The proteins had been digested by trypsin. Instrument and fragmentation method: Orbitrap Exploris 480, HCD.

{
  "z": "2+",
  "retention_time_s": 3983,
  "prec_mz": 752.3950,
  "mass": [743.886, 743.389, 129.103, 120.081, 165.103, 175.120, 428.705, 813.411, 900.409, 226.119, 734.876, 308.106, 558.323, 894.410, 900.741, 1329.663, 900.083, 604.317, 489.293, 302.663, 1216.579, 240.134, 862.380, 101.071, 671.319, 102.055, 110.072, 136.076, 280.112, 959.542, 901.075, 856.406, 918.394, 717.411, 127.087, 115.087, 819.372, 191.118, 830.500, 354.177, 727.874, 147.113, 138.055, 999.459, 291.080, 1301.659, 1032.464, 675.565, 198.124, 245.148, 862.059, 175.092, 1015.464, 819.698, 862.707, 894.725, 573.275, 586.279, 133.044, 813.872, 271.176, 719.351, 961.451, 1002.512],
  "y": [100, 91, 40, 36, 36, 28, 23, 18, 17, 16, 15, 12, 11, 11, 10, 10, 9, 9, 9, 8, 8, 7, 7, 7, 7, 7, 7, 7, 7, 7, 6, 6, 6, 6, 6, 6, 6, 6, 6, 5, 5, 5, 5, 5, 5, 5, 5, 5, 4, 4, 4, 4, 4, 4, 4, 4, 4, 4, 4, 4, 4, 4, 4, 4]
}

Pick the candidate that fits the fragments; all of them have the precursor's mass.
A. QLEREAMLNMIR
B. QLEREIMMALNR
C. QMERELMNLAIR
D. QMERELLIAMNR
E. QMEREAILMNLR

QMERELMNLAIR, option C.

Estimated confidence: 99%
Fragment annotation:
101.071 a(1)
102.055 imm. E
175.120 y(1)
271.176 y(2)-NH3
558.323 y(9)^2
573.275 b(9)^2
717.411 y(6)
743.389 prec-H2O^2
743.886 prec-NH3^2
830.500 y(7)
900.409 b(7)-H2O
959.542 y(8)
1032.464 b(8)
1216.579 b(10)
1329.663 b(11)